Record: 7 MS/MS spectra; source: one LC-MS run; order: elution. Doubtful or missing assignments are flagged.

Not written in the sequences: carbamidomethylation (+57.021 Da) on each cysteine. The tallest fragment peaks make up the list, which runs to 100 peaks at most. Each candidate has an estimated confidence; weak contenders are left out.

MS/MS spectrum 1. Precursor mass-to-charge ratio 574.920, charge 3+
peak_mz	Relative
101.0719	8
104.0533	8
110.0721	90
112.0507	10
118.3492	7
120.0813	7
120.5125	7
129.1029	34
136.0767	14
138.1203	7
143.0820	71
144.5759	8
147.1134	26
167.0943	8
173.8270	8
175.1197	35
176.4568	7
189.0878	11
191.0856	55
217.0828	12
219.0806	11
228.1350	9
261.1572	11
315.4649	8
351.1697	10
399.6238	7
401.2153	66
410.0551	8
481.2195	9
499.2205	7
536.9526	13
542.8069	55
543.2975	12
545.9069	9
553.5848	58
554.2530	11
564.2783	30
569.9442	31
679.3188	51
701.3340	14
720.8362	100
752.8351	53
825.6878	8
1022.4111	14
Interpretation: SMM[Oxidation]GEREGQHYPER
ID confidence: strong, 90%
Runners-up: none
Matched intensity: 60%
Bonds covered: 7 of 13
Protein: Scaffold attachment factor B1 (SAFB, Q15424)
Protein's organism: Homo sapiens
Neutral mass: 1721.738 Da
Peak annotations: y12-CH4SO++ 720.8362, H immonium 110.0721, y3 401.2153, prec-CH4SO+++ 553.5848, a2 191.0856, y12++ 752.8351, y11++ 679.3188, y1 175.1197, y4 564.2783, Y immonium 136.0767, b9 1022.4111, y5 701.3340, b2 219.0806, y5++ 351.1697, y13+++ 545.9069, Q immonium 101.0719, M immonium 104.0533

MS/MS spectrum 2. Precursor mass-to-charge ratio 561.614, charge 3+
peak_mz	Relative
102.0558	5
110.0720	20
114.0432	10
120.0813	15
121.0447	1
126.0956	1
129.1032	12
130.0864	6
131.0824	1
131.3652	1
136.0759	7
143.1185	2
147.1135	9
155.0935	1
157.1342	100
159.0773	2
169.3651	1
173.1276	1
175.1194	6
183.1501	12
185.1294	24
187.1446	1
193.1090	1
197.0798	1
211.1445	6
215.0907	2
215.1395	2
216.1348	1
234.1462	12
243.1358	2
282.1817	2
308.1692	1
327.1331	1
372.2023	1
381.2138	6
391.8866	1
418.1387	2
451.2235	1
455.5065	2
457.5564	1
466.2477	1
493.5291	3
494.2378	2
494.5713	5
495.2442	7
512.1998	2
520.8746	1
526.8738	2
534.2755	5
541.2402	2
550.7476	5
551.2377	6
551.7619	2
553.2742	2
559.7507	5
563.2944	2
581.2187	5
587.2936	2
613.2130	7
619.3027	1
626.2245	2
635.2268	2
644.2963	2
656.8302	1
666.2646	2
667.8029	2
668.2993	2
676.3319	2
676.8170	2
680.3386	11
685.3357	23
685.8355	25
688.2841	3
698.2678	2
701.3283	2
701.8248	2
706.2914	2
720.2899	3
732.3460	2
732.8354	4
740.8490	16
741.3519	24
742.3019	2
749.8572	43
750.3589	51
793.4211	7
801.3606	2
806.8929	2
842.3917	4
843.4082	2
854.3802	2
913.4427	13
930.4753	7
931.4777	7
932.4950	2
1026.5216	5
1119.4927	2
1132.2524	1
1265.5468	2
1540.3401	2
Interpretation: AIQ[Deamidated]GGTSHHLGQNFSK
ID confidence: very strong, 99%
Runners-up: none
Matched intensity: 68%
Bonds covered: 10 of 15
Protein: Bifunctional glutamate/proline--tRNA ligase (EPRS1, P07814)
Protein's organism: Homo sapiens
Neutral mass: 1681.820 Da
Peak annotations: a2 157.1342, y14++ iso1 750.3589, y14++ 749.8572, y13++ iso1 685.8355, b2 185.1294, y14-NH3++ 741.3519, y13++ 685.3357, H immonium 110.0720, y14-H2O++ 740.8490, F immonium 120.0813, y2 234.1462, y1-H2O 129.1032, y6 680.3386, y1 147.1135, y8 iso1 931.4777, y7 793.4211, y8 930.4753, y1-NH3 130.0864, y3 381.2138, y9++ 534.2755, internal IQ[Deamidated]-CO 215.1395, y13-H2O++ 676.3319, y13-NH3++ 676.8170, internal GT 159.0773, internal IQ[Deamidated] 243.1358, y11-H2O++ 619.3027, internal GT-CO 131.0824, y12++ 656.8302, y2-H2O 216.1348

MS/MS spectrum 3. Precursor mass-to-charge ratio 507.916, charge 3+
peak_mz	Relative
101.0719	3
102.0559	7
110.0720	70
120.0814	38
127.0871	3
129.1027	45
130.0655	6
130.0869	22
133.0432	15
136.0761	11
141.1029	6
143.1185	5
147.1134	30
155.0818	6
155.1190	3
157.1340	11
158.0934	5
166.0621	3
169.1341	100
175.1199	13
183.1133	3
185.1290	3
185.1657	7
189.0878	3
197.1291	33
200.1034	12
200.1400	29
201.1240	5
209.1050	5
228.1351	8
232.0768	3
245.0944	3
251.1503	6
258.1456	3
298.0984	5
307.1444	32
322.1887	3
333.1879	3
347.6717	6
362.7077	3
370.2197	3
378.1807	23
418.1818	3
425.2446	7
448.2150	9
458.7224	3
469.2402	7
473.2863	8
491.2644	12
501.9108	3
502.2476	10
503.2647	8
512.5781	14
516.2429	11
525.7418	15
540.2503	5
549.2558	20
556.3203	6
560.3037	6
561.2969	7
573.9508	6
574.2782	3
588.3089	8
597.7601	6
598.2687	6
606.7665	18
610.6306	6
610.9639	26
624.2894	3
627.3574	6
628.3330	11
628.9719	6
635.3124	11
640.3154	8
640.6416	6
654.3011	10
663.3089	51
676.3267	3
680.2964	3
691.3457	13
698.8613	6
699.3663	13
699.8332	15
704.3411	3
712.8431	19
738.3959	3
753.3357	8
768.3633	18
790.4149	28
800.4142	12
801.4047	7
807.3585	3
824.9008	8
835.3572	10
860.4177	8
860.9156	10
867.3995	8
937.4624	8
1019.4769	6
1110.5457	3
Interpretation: PVIDCHTAHIACK
ID confidence: weak, 50%
Runners-up: PVLDCHTAHIACK (weak, 50%)
The sequence fits with Ile and with Leu.
Neutral mass: 1520.726 Da
Peak annotations, taking the likeliest candidate: a2 169.1341, H immonium 110.0720, y11++ 663.3089, y1-H2O 129.1027, b2 197.1291, y2 307.1444, y1 147.1134, y3 378.1807, y1-NH3 130.0869, y9++ 549.2558, y12++ 712.8431, y10++ 606.7665, C(cam) immonium 133.0432, y6 699.3663, y7 800.4142, y4 491.2644, y5 628.3330, b9++ 516.2429, internal IA-CO 157.1340, prec-NH3+++ 502.2476, y11-H2O++ 654.3011, y8 937.4624, b4 425.2446, y8++ 469.2402, internal HI 251.1503, y10-H2O++ 597.7601, internal CH 298.0984, y9-H2O++ 540.2503, internal AH 209.1050, internal IA 185.1290, prec-H2O+++ 501.9108, y12-NH3++ 704.3411, internal AHI 322.1887, internal AC 232.0768

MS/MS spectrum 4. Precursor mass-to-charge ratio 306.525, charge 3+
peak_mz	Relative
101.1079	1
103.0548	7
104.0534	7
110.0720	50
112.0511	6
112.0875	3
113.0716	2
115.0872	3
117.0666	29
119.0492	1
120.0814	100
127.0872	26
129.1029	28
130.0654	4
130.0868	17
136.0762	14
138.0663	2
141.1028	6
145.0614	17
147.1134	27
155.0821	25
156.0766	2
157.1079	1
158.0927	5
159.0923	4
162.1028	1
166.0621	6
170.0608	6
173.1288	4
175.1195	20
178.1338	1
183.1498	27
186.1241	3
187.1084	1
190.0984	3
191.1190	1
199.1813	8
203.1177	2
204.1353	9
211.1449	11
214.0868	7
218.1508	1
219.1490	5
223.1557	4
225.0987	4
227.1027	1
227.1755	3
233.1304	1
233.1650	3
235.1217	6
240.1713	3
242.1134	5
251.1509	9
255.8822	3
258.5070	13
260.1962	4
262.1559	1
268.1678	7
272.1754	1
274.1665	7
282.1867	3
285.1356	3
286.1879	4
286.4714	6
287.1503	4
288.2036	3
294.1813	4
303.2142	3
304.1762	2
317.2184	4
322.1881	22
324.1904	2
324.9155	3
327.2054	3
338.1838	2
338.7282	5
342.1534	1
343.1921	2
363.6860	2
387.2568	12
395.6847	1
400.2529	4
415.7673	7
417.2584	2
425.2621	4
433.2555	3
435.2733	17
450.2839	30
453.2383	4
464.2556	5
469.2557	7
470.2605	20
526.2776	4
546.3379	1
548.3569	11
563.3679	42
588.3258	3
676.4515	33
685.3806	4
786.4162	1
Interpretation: SGPLIFRK
ID confidence: very strong, 99%
Runners-up: none
Matched intensity: 45%
Bonds covered: 7 of 7
Protein: Transmembrane protein 87B (TMEM87B, Q96K49)
Protein's organism: Homo sapiens
Neutral mass: 916.553 Da
Peak annotations: F immonium 120.0814, y4 563.3679, y5 676.4515, y3 450.2839, a2 117.0666, y1-H2O 129.1029, y1 147.1134, y1-NH3 130.0868, b2 145.0614, y6+++ 258.5070, y6++ 387.2568, y7++ 415.7673, internal GPL 268.1678, y5++ 338.7282, b3 242.1134, y2-NH3 286.1879, y3-NH3 433.2555, y4++ 282.1867, R-NH3 immonium 112.0875, y2 303.2142, y4-NH3 546.3379, K immonium 101.1079

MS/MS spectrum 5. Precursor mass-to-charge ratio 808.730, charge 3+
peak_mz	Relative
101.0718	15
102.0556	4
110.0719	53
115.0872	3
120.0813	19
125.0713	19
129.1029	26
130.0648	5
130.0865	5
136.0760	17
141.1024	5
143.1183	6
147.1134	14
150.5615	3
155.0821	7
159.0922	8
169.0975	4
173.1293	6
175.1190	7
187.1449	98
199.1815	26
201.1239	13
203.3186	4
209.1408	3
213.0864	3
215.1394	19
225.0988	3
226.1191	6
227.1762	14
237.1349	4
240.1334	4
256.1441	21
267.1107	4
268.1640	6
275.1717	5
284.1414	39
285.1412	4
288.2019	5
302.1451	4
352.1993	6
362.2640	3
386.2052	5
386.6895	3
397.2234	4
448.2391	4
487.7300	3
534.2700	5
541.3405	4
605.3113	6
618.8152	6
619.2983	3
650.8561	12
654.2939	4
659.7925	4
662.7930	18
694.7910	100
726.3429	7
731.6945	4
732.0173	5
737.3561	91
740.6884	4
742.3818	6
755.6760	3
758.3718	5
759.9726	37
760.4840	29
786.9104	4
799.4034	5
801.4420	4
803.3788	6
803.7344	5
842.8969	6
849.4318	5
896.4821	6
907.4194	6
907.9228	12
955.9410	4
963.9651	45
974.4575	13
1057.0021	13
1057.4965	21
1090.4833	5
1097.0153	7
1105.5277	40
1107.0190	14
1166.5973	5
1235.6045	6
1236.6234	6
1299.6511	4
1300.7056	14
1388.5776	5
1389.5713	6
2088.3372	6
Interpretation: TIPWLENRVPEN[Deamidated]TMHAMQQK
ID confidence: moderate, 65%
Runners-up: TIPWLEN[Deamidated]RVPENTMHAMQQK (very weak, 30%)
The fragments leave the site open.
Protein: Alpha-actinin-1 (ACTN1, P12814)
Protein's organism: Homo sapiens
Neutral mass: 2423.168 Da
Peak annotations, taking the likeliest candidate: a2 187.1449, y18+++ 737.3561, H immonium 110.0719, y16++ 963.9651, y18++ 1105.5277, y1-H2O 129.1029, y17++ iso1 1057.4965, b2 215.1394, Q immonium 101.0718, y1 147.1134, y17++ 1057.0021, y8 974.4575, y15++ iso1 907.9228, W immonium 159.0922, y18-NH3++ 1097.0153, y5 605.3113, y15++ 907.4194, y14++ 842.8969, y4 534.2700, y1-NH3 130.0865, y2 275.1717, y3-NH3 386.2052, internal IPW 397.2234, E immonium 102.0556, y8++ 487.7300

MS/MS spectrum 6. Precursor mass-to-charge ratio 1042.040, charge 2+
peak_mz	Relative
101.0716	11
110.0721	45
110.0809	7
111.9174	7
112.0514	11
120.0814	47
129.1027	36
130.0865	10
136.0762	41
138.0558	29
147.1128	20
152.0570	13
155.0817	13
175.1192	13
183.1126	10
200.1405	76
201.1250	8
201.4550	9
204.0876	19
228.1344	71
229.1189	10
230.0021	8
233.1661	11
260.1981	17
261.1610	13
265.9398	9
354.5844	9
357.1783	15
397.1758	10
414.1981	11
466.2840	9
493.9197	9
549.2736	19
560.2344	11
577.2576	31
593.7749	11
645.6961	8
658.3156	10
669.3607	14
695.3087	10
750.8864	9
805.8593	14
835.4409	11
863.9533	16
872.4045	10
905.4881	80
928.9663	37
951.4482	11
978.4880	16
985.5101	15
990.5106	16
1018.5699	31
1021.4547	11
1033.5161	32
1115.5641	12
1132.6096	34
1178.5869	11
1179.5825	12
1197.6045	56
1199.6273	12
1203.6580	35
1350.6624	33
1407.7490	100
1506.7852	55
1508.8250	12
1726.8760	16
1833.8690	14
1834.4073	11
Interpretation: NLEGYVGFANLPN[Deamidated]QVYRK
ID confidence: weak, 50%
Runners-up: NLEGYVGFANLPNQ[Deamidated]VYRK (weak, 45%)
The fragments leave the site open.
Protein: Septin-7 (SEPTIN7, Q16181)
Protein's organism: Homo sapiens
Neutral mass: 2082.065 Da
Peak annotations, taking the likeliest candidate: y12 1407.7490, y7 905.4881, a2 200.1405, b2 228.1344, y13 1506.7852, F immonium 120.0814, Y immonium 136.0762, y1-H2O 129.1027, y10 1203.6580, y9 1132.6096, prec-NH3++ 1033.5161, b5 577.2576, y8 1018.5699, y1 147.1128, y15 1726.8760, y15++ 863.9533, b3 357.1783, b11 iso1 1179.5825, Q immonium 101.0716, y14++ 835.4409, b9 951.4482, b5-NH3 560.2344, b4 414.1981, b11 1178.5869, b4-NH3 397.1758, b6-H2O 658.3156, y1-NH3 130.0865, y3 466.2840

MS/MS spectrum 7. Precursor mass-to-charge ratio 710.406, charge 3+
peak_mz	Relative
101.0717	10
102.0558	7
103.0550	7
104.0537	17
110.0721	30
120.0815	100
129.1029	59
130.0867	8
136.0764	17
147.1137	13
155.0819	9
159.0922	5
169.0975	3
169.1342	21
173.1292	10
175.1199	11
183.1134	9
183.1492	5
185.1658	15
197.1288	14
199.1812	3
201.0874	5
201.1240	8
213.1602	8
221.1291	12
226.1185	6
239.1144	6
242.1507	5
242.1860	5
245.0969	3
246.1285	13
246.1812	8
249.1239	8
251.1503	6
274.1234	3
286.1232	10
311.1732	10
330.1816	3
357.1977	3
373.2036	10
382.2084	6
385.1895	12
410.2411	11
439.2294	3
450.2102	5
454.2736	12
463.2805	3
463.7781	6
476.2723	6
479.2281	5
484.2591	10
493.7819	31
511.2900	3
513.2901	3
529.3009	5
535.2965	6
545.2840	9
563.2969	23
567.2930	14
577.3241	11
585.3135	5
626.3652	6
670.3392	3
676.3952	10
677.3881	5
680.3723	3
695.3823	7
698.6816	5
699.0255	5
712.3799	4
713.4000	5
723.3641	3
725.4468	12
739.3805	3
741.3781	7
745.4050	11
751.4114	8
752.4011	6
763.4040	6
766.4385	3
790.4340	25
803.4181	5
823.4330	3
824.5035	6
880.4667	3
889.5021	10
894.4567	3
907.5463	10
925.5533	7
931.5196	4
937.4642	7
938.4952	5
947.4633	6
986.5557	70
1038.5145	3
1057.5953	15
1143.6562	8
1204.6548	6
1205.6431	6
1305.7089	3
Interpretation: VLKPGMVVTFAPVNVTTEVK
ID confidence: very strong, 99%
Runners-up: none
Matched intensity: 65%
Bonds covered: 15 of 19
Neutral mass: 2128.196 Da
Peak annotations: F immonium 120.0815, y9 986.5557, y1-H2O 129.1029, y9++ 493.7819, y7 790.4340, internal PV-CO 169.1342, M immonium 104.0537, a2 185.1658, y10 1057.5953, internal PV 197.1288, y1 147.1137, internal PGMV 385.1895, b9-H2O++ 454.2736, internal TF-CO 221.1291, b7 725.4468, y5 577.3241, internal PVNV 410.2411, y6 676.3952, b9-H2O 907.5463, internal VT-CO 173.1292, y8 889.5021, internal PVN 311.1732, internal PGMVV 484.2591, internal PGM 286.1232, internal PG 155.0819, internal VT-H2O 183.1134, y2 246.1812, y1-NH3 130.0867, internal TF 249.1239, internal VT 201.1240, b2 213.1602, b11 1143.6562, E immonium 102.0558, b9 925.5533, y11 1204.6548, b8 824.5035, internal APVN 382.2084, b6 626.3652, y4 476.2723, internal LK 242.1860, y10++ 529.3009, y19+++ 677.3881, internal AP 169.0975, y12 1305.7089, internal PVNVT 511.2900, y6-NH3++ 330.1816, b9++ 463.2805

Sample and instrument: This one is from Homo sapiens. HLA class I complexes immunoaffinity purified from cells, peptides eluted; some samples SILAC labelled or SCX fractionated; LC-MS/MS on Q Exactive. Sample conditions: material: cells; extract: HLA class I bound peptides (immunoprecipitation); fraction: SCX fraction 3. Fragmented using HCD.